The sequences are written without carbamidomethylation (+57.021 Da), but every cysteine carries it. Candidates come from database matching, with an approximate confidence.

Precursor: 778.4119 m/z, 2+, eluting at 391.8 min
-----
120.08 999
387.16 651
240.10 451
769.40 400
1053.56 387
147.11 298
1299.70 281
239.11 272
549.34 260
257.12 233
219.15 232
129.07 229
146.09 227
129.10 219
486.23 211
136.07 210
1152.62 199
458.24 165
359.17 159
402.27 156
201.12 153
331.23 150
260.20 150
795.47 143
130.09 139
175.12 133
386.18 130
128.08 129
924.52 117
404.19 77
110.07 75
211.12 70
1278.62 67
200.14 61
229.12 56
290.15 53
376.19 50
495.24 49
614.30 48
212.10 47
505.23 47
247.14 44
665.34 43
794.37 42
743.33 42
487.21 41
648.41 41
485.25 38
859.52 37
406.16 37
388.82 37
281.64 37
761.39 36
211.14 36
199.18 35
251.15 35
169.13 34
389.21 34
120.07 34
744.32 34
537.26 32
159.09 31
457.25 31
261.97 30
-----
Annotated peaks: y(1) +K = 147.11; y(2) +I = 260.20; y(3) +A = 331.23; y(4) +A = 402.27; y(5) +F = 549.34; y(6) +V = 648.41; y(7) +F = 795.47; y(8) +E = 924.52; y(9) +E = 1053.56; y(10) +V = 1152.62; y(11) +F = 1299.70; b(2) +QQ = 257.12; b(3) +F = 404.19; y(1)-18 = 129.10; y(1)-17 = 130.09; b(2)-18 = 239.11; b(2)-17 = 240.10; b(3)-18 = 386.18; b(3)-17 = 387.16; b(4)-18 = 485.25; b(4)-17 = 486.23; b(5)-18 = 614.30; b(6)-18 = 743.33; b(6)-17 = 744.32; b(11)-18 = 1278.62; p-18(2+) = 769.40; int(VE-28) = 201.12; int(FV-28) = 219.15; int(VE) = 229.12; int(FV) = 247.14; int(FAA) = 290.15; int(FVE) = 376.19; int(VFAA) = 389.21; int(EEF) = 406.16; int(FVEE) = 505.23; imm F = 120.08
Candidate: QQFVEEFVFAAIK (99%)
Modified residues: none; Formula: C75H110N16O20; Precursor error: +0.7 ppm; Matched intensity: 76%; Backbone bonds with an ion: 11 of 12; Protein: Argininosuccinate synthase (TRIADDRAFT_21771, B3RNC9); Protein positions: 67-79; Measured neutral mass: 1554.809 Da

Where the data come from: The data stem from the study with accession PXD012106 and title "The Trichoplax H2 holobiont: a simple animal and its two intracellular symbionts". The sample derives from Trichoplax sp. H2. Conditions of this sample: material: whole animals. Protein digestion was performed with trypsin. Instrument: Q Exactive (fragmentation by HCD).